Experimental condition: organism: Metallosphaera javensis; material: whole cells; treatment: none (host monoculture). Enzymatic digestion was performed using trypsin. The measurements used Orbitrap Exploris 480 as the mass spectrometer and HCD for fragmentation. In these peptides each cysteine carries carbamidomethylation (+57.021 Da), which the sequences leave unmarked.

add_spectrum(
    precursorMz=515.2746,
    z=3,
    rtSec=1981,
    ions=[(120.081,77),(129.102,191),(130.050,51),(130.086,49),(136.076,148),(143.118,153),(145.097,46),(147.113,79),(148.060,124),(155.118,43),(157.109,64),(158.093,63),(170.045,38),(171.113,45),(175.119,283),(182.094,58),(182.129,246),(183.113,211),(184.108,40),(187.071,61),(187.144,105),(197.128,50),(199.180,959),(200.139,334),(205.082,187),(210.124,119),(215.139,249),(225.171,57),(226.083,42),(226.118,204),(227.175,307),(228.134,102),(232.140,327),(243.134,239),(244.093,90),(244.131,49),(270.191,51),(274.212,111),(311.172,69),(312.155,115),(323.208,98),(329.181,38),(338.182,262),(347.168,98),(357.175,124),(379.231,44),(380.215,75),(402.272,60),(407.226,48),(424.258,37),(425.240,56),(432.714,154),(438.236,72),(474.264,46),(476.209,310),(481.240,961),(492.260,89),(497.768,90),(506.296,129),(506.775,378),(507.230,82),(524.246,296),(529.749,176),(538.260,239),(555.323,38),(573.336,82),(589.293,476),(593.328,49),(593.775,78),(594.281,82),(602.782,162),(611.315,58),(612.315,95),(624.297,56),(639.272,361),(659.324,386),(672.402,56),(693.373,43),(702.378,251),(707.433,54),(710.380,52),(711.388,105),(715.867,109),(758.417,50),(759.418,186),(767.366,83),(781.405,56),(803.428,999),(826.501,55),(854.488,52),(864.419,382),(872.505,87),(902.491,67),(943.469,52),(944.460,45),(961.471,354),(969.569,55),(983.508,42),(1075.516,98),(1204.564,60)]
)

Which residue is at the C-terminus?
R, that is, arginine.

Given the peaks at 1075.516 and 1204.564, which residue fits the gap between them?
Delta = 129.048; match: glutamate (E) (residue mass 129.043).

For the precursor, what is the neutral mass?
The value is 1542.802 Da, the product of (m/z − 1.00728) and 3.

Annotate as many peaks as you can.
136.076 Y immonium
157.109 y1-H2O
158.093 y1-NH3
175.119 y1
187.071 int GE
199.180 a2
215.139 int IE-CO
226.083 int EN-H2O
227.175 b2
243.134 int IE
244.093 int EN
244.131 int KD
323.208 int PPK
338.182 y2
357.175 int IEN
432.714 y7++
438.236 int PPKD
481.240 y8++
524.246 y4
529.749 y9-NH3++
538.260 y9++
593.775 y10-H2O++
594.281 y10-H2O++ iso1
602.782 y10++
624.297 int PPKDGE
639.272 y5
659.324 y11++
715.867 y12++
767.366 y6
864.419 y7
943.469 y8-H2O
961.471 y8
1075.516 y9
1204.564 y10

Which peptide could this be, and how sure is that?
LLIENPPKDGEYR - 0.99
Likely interfering peptide: QVTLLEDGR, charge 2, m/z 515.78; its peaks: b2 228.134, y2 232.140, b3 329.181, y3 347.168, y4 476.209, y5 589.293, y6 702.378, y7 803.428, y8 902.491